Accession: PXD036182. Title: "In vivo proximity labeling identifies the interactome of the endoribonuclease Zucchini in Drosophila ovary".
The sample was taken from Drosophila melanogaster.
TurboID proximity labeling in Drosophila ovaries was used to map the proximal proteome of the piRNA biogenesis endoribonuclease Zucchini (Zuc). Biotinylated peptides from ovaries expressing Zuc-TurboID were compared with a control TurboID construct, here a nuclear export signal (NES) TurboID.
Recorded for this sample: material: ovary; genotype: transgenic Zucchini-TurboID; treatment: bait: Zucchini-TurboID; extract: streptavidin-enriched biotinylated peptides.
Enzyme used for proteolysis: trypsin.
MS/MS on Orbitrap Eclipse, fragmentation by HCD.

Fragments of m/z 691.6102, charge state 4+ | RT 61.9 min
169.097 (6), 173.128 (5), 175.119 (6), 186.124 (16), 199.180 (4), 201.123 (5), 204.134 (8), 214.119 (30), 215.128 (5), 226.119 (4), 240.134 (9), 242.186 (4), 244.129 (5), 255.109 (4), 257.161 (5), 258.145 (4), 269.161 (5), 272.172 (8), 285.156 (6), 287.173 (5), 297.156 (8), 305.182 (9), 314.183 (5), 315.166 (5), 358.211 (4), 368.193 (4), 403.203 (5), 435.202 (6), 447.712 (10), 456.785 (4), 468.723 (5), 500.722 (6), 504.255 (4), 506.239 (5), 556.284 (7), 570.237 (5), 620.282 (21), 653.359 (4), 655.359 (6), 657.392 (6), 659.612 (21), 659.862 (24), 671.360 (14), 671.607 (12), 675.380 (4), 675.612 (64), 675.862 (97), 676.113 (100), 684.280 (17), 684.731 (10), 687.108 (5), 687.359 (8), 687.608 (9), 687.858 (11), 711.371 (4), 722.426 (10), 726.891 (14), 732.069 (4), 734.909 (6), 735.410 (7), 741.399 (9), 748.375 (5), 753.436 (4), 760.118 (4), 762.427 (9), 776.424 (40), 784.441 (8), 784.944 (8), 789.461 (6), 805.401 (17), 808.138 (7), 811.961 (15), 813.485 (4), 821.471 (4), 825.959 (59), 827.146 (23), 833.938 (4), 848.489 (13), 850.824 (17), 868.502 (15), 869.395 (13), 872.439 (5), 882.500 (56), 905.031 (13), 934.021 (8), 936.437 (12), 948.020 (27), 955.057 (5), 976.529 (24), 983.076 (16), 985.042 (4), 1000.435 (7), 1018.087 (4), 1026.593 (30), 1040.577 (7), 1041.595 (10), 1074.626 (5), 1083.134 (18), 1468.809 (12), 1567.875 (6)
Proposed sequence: (pyro)-QMQNIRTSLRGLAVVLMGKNTM(ox)M(ox)R [probable, 90%]
Error: -2.1 ppm | Matched intensity: 51% | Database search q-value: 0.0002 | Protein: Large ribosomal subunit protein uL10 (RpLP0, P19889) | Residues: 39-62 | Species: Drosophila melanogaster
Annotation: p-64^4+2i (676.113); p-64^4+i (675.862); p-64^4 (675.612); b15^2 (825.959); b16^2 (882.500); b14^2 (776.424); b17^2 (948.020); b18^2 (976.529); y5-64 (620.282); y7-64 (805.401); y5 (684.280); b13^2 (726.891); y7 (869.395); y8-64 (936.437); p-17^4+2i (687.858); p-17^4+i (687.608); p-17^4 (687.359); b19^2 (1040.577); y8 (1000.435); y8^2 (500.722); y7^2 (435.202); y1 (175.119); y7-64^2 (403.203); y6-64 (748.375); y4-64 (506.239); p-18^4 (687.108); y8-64^2 (468.723); y4 (570.237); b20^3 (732.069)